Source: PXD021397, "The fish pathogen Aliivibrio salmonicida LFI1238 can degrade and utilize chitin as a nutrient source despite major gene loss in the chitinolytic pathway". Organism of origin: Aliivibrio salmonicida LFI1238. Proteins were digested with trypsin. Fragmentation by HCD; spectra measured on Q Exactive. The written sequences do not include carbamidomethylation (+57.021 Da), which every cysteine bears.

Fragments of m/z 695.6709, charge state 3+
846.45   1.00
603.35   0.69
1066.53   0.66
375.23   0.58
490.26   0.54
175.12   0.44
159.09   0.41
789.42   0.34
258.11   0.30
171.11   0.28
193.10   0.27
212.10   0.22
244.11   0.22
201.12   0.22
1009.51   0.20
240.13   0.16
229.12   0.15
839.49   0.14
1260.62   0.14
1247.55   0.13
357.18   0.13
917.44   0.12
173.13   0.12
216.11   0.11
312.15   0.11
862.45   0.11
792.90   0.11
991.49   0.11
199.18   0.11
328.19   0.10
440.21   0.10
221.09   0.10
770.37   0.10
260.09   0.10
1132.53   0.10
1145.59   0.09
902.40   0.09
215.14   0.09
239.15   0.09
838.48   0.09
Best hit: QKEQFSDGVGYGWIDSLR (0.90)
PTMs: none
Mass error: -2.6 ppm
Share of listed intensity explained: 72%
Bonds covered: 8 of 17
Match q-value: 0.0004
From protein: asparagine synthase (glutamine-hydrolyzing) (asnB, B6EHL2)
Location: 449-466
Ion assignments: 159.09 W immonium | 173.13 SL-CO internal | 175.12 y(1) | 193.10 GY-CO internal | 201.12 SL internal | 216.11 GW-CO internal | 221.09 GY internal | 229.12 ID internal | 239.15 b(2)-H2O | 240.13 b(2)-NH3 | 244.11 GW internal | 260.09 SDG internal | 375.23 y(3) | 490.26 y(4) | 603.35 y(5) | 789.42 y(6) | 846.45 y(7) | 902.40 b(8)-H2O | 991.49 y(8)-H2O | 1009.51 y(8) | 1066.53 y(9)
Likely also present: GAEVIGISIDSQFSHNAWR (3+, m/z 696.35): 258.11 b(3) | 357.18 b(4) | 770.37 y(6) | 917.44 y(7) | 1132.53 y(9) | 1247.55 y(10)